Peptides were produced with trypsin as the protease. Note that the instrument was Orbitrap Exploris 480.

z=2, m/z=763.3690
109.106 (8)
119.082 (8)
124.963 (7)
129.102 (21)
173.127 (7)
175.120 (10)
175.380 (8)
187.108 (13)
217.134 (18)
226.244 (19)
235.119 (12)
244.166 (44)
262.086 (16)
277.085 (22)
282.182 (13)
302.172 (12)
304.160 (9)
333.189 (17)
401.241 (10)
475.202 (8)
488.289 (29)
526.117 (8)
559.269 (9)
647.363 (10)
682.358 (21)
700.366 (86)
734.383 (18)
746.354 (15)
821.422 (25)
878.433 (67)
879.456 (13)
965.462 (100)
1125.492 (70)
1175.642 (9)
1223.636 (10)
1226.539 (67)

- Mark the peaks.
  175.12 [y1], 333.19 [y3], 734.38 [y7], 821.42 [y8], 878.43 [y9], 965.46 [y10], 1125.49 [y11], 1226.54 [y12], 187.11 [b2], 401.24 [b4], 282.18 [b3-18], 262.09 [TC[+57.0215] internal], 302.17 [SIT internal]

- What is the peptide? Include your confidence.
  VSITC[+57.0215]SGSSSNIGTR [high]

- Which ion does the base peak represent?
  You are looking at y10 at m/z 965.462, which corresponds to the last 10 residues (SGSSSNIGTR), charge 1+.

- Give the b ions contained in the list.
  b2 and b4.

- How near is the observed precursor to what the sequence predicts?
  m/z (calc) = 763.3674; error = +2.1 ppm.

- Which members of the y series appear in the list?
  y1, y3, y7, y8, y9, y10, y11 and y12.